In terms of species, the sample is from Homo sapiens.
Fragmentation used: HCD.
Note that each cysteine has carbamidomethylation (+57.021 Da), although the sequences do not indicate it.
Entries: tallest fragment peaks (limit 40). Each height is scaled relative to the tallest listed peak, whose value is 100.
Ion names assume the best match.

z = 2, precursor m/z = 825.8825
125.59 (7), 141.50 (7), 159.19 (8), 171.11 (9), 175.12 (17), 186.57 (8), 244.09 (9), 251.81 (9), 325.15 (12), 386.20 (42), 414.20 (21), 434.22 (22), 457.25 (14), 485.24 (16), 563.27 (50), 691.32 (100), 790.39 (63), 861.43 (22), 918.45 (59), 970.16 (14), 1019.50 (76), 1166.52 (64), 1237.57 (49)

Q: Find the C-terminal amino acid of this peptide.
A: Arginine, symbol R.

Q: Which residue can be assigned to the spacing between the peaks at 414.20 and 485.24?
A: The two peaks differ by 71.04; this matches alanine (A), residue mass 71.04.

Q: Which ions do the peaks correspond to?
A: y1 (175.12); y3 (434.22); y4 (563.27); y5 (691.32); y6 (790.39); y7 (861.43); y8 (918.45); y9 (1019.50); y10 (1166.52); y11 (1237.57); b3 (244.09); b5 (414.20); b6 (485.24); a5 (386.20); a6 (457.25); int(GL) (171.11)

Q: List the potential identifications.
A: AGDGLAM[+15.9949]TGAVQEQMR (0.99)

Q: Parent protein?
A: CDC42 small effector protein 1 (CDC42SE1, Q9NRR8), residues 49 to 64.

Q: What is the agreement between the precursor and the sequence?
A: The calculated value is m/z 825.8823, and the resulting error is +0.2 ppm.

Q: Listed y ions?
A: y1, y3, y4, y5, y6, y7, y8, y9, y10 and y11.